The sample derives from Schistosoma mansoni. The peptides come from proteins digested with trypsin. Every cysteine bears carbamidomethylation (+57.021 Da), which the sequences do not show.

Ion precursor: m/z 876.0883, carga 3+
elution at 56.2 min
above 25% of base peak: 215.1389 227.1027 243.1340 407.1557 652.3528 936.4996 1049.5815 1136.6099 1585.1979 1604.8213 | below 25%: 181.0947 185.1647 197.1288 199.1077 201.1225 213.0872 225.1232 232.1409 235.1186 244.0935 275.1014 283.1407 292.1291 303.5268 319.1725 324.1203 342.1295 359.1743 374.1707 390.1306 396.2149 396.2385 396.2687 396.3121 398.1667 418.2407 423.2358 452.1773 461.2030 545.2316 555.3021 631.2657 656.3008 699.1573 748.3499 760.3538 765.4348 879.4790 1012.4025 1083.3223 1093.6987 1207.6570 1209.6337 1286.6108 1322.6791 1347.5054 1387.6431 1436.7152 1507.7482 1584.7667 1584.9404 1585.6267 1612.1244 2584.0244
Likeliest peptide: ELYQDPEFPANDASIGNLPHVSGR
Estimated confidence: 99%
Other possibilities: none
Mods: none
Molecular formula: C115H172N32O39
Precursor mass error: -1.1 ppm
Protein: Calpain catalytic domain-containing protein (A0A5K4F2L7)
Position in protein: 146-169
Fragment ions: 199.1077 [PE-CO internal]; 201.1225 [SI internal]; 213.0872 [DP internal]; 215.1389 [a2]; 225.1232 [b2-H2O]; 227.1027 [PE internal]; 232.1409 [y2]; 235.1186 [PH internal]; 243.1340 [b2]; 244.0935 [QD internal]; 283.1407 [PAN internal]; 292.1291 [YQ internal]; 319.1725 [y3]; 324.1203 [DPE-H2O internal]; 342.1295 [DPE internal]; 374.1707 [PEF internal]; 398.1667 [PAND internal]; 407.1557 [YQD internal]; 418.2407 [y4]; 555.3021 [y5]; 631.2657 [b5-H2O]; 652.3528 [y6]; 656.3008 [PEFPAN internal]; 765.4348 [y7]; 879.4790 [y8]; 936.4996 [y9]; 1049.5815 [y10]; 1136.6099 [y11]; 1207.6570 [y12]; 1322.6791 [y13]; 1436.7152 [y14]; 1507.7482 [y15]; 1604.8213 [y16]